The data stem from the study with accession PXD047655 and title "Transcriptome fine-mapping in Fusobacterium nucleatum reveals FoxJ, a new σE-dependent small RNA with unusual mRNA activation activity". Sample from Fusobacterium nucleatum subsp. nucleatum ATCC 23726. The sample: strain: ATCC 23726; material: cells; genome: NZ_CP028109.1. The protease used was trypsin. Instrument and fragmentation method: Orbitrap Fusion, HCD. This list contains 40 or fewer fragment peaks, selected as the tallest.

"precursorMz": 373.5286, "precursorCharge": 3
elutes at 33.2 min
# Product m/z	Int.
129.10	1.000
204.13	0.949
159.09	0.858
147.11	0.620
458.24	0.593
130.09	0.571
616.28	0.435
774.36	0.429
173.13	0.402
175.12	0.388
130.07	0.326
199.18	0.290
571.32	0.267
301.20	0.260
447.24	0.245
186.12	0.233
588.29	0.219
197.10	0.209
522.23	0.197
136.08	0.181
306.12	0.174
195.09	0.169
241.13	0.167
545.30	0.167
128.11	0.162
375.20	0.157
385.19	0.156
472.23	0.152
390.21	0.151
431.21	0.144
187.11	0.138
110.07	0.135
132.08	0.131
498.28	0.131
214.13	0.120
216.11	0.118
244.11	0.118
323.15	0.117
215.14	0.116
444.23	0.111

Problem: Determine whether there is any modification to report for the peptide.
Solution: No modification to report.

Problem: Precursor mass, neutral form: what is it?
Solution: Subtract 1.00728 from the m/z and multiply the result by 3: 1117.564 Da.

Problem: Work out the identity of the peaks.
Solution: 129.10: y1-H2O; 130.09: y1-NH3; 147.11: y1; 159.09: Imm-W; 186.12: y2-H2O; 187.11: y2-NH3; 204.13: y2; 241.13: b5-NH3(2+); 385.19: int(GRGN); 390.21: y3; 447.24: y4; 498.28: b5

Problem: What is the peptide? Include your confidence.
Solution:
* IGRGNSSGWGK: 99%

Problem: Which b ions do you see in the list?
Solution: b5.

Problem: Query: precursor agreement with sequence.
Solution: The m/z calculates to 373.5282, so the error is +1.0 ppm.

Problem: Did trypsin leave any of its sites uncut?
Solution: After R3; 1 in total.